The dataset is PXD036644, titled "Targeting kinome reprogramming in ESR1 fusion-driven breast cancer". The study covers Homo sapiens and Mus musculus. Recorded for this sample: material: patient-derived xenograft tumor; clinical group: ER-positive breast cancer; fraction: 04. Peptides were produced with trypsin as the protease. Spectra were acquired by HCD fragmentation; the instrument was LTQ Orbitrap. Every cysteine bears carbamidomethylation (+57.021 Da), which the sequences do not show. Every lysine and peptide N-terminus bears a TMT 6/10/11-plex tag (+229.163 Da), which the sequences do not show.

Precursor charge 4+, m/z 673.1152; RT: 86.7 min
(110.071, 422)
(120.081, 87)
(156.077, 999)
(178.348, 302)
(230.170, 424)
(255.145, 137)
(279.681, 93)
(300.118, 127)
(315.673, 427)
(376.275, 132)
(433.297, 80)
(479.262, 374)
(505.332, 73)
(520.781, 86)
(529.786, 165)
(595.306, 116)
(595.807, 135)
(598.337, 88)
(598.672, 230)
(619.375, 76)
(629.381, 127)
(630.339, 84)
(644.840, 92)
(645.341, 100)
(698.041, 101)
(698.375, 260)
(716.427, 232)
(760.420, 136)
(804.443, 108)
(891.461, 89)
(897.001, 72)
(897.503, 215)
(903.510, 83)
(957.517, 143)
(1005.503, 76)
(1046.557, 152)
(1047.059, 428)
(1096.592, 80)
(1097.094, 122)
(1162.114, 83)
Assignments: y1 (156.077), b3(2+) (315.673), whole tag (230.170), Imm-H (110.071), b6(2+) (479.262), b7(2+) (529.786), b14(2+) (1046.557), b6 (957.517), y2 (255.145), b8(2+) iso1 (595.807), int(PSD) (300.118), b8(2+) (595.306), b14(3+) (698.041), b9(2+) iso1 (645.341), b9(2+) (644.840), y5 (598.337), Imm-F (120.081), b7-H2O(2+) (520.781), b3 (630.339), int(FK) (505.332), b11(2+) (897.001)
Shortlist: {"REDIVDTMVFKPSDVMLVH": 0.99}
Monoisotopic mass: 2688.4385 Da; Explained intensity: 60%; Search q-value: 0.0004; Peptide ends: one end was not made by the enzyme